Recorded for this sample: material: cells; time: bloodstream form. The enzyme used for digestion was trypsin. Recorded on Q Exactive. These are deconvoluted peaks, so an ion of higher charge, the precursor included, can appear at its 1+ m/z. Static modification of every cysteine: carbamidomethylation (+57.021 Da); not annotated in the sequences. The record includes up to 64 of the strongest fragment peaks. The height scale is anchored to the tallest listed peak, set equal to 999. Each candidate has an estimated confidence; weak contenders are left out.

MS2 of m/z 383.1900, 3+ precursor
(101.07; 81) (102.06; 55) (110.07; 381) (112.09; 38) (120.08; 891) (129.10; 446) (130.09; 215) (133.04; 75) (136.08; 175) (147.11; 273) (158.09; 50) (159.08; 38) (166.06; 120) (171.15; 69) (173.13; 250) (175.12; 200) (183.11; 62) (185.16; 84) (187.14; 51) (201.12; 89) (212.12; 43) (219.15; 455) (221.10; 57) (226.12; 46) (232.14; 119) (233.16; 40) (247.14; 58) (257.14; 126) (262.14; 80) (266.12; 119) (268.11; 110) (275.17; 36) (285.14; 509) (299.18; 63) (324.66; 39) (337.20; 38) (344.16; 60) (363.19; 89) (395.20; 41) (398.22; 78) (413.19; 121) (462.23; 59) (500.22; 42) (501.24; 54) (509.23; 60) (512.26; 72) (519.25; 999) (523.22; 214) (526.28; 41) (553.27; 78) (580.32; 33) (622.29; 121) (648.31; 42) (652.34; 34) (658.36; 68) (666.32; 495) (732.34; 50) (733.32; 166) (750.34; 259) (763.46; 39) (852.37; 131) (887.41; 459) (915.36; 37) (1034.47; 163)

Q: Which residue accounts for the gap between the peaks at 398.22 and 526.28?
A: The spacing comes out at 128.06. That corresponds to glutamine (Q), residue mass 128.06.

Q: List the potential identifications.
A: LFHQVCTDK
ID confidence: firm

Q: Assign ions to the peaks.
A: Q immonium 101.07, H immonium 110.07, F immonium 120.08, y1-H2O 129.10, y1-NH3 130.09, C(cam) immonium 133.04, y1 147.11, a2 233.16, y2 262.14, y3 363.19, b3 398.22, FHQ internal 413.19, y8-NH3++ 509.23, FHQV internal 512.26, y4 523.22, b4 526.28, y5 622.29, y6-H2O 732.34, y6-NH3 733.32, y6 750.34, y7 887.41, y8 1034.47

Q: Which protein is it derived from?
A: 60S acidic ribosomal protein P0 (Tb11.46.0001, Q386V3), residues 78 to 86.

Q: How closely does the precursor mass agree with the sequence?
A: theoretical_mz=383.1903; error=-0.9 ppm.